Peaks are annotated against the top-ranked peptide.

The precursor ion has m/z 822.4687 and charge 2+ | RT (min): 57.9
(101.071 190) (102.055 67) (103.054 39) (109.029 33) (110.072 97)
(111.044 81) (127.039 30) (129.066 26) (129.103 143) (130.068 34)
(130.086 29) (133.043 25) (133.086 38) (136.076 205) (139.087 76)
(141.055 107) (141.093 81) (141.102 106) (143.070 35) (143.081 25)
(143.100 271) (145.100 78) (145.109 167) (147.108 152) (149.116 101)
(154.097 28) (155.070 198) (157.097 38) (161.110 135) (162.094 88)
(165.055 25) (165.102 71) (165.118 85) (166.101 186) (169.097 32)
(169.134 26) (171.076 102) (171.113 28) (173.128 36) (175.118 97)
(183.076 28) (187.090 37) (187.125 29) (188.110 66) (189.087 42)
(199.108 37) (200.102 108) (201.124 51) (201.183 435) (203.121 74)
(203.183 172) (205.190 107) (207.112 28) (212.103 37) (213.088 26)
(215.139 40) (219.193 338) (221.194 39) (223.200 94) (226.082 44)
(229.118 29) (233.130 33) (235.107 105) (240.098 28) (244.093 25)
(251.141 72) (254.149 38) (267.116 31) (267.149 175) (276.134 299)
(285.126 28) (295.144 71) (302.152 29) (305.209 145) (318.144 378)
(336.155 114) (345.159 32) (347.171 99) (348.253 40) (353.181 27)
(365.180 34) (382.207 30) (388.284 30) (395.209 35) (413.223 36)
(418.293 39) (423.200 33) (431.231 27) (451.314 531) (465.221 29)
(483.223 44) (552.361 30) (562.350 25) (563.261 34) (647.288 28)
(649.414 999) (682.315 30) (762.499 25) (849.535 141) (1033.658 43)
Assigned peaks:
Imm-Q: 101.071
b2-H2O: 171.076
b2: 189.087
cleaved tag: 305.209
b3-H2O: 318.144
b3: 336.155
internal FQA: 347.171
internal FFQ: 423.200
y1: 451.314
b4-H2O: 465.221
b4: 483.223
y2: 552.361
y3: 649.414
b6: 682.315
y4: 762.499
y5: 849.535
y7: 1033.658
Shortlist:
#1 TSFFQALSIPTK[+304.2054], secure
Modifications: an iTRAQ 8-plex tag on K12 | Molecular formula: C70[13C]7H122N17[15N]O21 | Theoretical neutral mass: 1642.9237 Da | Precursor mass error: -0.5 ppm | Explained intensity: 32% | Backbone bonds with an ion: 10 of 11 | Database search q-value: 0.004

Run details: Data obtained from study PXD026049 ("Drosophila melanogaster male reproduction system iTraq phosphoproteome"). Taxon: Drosophila melanogaster. Digestion enzyme: trypsin. The peptide ions were fragmented by HCD; the mass spectrometer was Q Exactive HF.